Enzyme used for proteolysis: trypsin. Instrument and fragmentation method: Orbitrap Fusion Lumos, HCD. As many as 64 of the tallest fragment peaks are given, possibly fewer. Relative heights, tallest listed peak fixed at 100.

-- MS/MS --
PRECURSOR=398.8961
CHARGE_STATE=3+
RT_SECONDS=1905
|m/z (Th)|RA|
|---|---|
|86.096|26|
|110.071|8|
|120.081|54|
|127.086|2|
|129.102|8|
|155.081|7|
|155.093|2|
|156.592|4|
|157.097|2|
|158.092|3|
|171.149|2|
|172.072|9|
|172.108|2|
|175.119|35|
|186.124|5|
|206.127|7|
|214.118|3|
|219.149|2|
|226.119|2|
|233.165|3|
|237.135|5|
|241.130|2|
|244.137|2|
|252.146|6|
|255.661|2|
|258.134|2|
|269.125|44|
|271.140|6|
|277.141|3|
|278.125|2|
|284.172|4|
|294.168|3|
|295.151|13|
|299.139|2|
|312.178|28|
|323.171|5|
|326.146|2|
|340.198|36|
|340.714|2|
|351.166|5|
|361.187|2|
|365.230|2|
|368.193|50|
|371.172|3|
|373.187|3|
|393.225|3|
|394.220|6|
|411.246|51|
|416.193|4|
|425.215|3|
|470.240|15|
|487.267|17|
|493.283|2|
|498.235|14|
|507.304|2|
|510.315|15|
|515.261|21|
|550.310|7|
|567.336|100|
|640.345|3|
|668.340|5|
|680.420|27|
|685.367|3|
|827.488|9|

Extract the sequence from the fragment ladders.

The 3+ precursor at m/z 398.8961 corresponds to a neutral mass of 1193.666 Da.

y ladder, read from the C-terminal end, beginning with water plus a proton (19.018):
y1 175.119: +156.101 = R
y2 312.178: +137.059 = H
y3 411.246: +99.068 = V
y4 510.315: +99.069 = V
y5 567.336: +57.021 = G
y6 680.420: +113.084 = L/I
y7 827.488: +147.068 = F
The whole peptide (MH+) lies 367.19 above the last y ion, matching an unread stretch

b ladder, read from the N-terminal end, beginning with a proton (1.007):
b2 155.081: +154.074 = a gap consistent with G + P
b3 269.125: +114.044 = N
b4 368.193: +99.068 = V
b5 515.261: +147.068 = F
b7 685.367: +170.106 = a gap consistent with A + V, or G + L/I

Partial sequence: [gap 154.074]NVFLGVVHR. Read L as L or I.

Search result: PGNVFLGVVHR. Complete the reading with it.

154.074 Da is PG, whose residues add up to 154.074.
The peptide's calculated mass is 1193.667 Da.

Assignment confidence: 0.99
Labelled peaks: y5 567.336, immonium F 120.081, y3 411.246, b4 368.193, b3 269.125, a4 340.198, y1 175.119, y2 312.178, y6 680.420, immonium L/I 86.096, b5 515.261, a5 487.267, y4 510.315, b5-NH3 498.235, y2-NH3 295.151, y7 827.488, int. GN 172.072, immonium H 110.071, int. GV-CO 129.102, y3(2+) 206.127, b2 155.081, y5-NH3 550.310, y3-NH3 394.220, int. GNV 271.140, b7-NH3 668.340, int. VH 237.135, int. NV-CO 186.124, b4-NH3 351.166, y2(2+) 156.592, y5(2+) 284.172, int. GVVH 393.225, b7 685.367, y2-H2O 294.168, int. NV 214.118, y1-NH3 158.092, a2 127.086, a3 241.130, y4(2+) 255.661, int. GV 157.097, y6(2+) 340.714, y4-NH3 493.283, int. NVF 361.187